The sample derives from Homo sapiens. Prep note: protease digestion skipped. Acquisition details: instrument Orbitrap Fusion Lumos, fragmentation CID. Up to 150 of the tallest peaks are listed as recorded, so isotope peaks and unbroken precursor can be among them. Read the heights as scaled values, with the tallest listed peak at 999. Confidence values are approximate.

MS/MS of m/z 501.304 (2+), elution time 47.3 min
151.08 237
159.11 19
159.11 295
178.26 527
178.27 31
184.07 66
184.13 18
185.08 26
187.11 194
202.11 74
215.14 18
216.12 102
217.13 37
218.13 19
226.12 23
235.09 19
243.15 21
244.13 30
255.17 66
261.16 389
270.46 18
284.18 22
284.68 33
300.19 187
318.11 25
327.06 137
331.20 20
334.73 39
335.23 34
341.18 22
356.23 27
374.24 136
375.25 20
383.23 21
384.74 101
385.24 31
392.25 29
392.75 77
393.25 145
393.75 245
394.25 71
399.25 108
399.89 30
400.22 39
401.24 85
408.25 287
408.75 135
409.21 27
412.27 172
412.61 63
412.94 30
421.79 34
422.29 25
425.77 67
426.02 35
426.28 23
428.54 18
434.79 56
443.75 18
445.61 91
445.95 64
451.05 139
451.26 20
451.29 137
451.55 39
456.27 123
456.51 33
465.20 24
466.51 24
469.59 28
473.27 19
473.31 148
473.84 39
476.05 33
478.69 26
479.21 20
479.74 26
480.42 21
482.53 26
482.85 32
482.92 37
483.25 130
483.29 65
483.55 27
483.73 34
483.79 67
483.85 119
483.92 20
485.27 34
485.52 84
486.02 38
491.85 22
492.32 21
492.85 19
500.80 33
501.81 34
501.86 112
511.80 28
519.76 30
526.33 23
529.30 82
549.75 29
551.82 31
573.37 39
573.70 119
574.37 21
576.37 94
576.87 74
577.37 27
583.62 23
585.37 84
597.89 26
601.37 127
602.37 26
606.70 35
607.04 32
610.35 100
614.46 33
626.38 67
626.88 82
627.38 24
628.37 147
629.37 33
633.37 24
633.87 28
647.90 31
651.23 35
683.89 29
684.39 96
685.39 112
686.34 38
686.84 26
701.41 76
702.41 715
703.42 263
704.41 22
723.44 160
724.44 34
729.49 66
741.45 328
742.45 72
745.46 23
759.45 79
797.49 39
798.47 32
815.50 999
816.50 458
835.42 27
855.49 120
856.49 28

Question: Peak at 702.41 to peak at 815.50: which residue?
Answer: Observed difference: 113.09. Matching residue: leucine or isoleucine (L/I). Residue mass: 113.08.

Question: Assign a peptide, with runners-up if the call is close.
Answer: SVITQVLNK
Chance of being right: 99%

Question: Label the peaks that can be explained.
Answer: a2 = 159.11, b2 = 187.11, internal IT = 215.14, y2-H2O = 243.15, y2-NH3 = 244.13, y2 = 261.16, b3 = 300.19, y3-H2O = 356.23, y3 = 374.24, y3 isotope = 375.25, b4-H2O = 383.23, y7-H2O++ = 399.25, b4 = 401.24, y7++ = 408.25, y7++ isotope = 408.75, y4 = 473.31, b5 = 529.30, y5 = 601.37, y5 isotope = 602.37, b6-H2O = 610.35, b6 = 628.37, b6 isotope = 629.37, y6-NH3 = 685.39, y6 = 702.41, y6 isotope = 703.42, b7-H2O = 723.44, b7-H2O isotope = 724.44, b7 = 741.45, b7 isotope = 742.45, y7-H2O = 797.49, y7-NH3 = 798.47, y7 = 815.50, y7 isotope = 816.50, b8 = 855.49, b8 isotope = 856.49